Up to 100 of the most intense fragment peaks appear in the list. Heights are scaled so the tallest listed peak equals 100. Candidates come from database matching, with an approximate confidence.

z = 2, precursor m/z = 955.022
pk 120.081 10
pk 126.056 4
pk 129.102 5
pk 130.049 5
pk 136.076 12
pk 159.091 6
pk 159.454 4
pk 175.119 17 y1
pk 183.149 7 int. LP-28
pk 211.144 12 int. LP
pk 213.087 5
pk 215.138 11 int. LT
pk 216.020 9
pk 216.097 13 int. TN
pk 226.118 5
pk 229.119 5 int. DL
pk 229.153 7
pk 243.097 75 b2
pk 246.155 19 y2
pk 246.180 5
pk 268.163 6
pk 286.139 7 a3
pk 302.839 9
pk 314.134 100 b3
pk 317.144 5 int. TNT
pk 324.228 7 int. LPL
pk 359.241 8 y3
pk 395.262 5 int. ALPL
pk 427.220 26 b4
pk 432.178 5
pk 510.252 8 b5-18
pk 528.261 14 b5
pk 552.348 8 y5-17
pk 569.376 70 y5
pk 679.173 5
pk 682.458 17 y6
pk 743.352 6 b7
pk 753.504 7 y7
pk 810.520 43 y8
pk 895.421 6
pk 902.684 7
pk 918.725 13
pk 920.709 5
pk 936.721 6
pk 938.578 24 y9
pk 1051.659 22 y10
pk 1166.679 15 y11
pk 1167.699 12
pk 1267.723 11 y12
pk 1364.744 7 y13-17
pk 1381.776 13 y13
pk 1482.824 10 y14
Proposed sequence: (ac)-AEALTNTDLQGALPLIAR
Match probability: 0.99
Monoisotopic mass: 1908.0316 Da
Share of listed intensity explained: 79%
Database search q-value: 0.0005

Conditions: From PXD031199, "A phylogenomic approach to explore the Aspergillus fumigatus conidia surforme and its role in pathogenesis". The sample: material: conidial surface peptides (trypsin shaving); medium: potato dextrose agar. Peptides were produced with trypsin as the protease. Data were collected on Q Exactive HF.